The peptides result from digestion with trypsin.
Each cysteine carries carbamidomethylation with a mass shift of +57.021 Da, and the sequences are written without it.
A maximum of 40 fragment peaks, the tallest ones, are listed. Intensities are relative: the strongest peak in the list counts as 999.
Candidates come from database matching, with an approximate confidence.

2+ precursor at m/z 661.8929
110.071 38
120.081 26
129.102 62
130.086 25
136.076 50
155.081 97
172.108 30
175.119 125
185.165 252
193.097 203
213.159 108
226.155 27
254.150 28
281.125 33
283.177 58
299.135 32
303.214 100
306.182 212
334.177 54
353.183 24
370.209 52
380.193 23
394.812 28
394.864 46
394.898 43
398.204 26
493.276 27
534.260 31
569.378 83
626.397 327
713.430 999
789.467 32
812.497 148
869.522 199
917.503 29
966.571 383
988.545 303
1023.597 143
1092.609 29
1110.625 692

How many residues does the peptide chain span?
14 residues.

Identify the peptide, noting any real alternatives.
LVSGPGVSGPVVVR (confidence 99%)

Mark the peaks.
y7 (713.430); y12 (1110.625); y10 (966.571); y6 (626.397); a2 (185.165); y9 (869.522); y8 (812.497); y11 (1023.597); y1 (175.119); b2 (213.159); int GP (155.081); y5 (569.378); int SGPG (299.135); y12-H2O (1092.609); int PGV (254.150); b6-H2O (493.276); int PGVSG (398.204)

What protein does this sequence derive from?
PDZ domain-containing protein (A0A5K4F910), residues 1998 to 2011.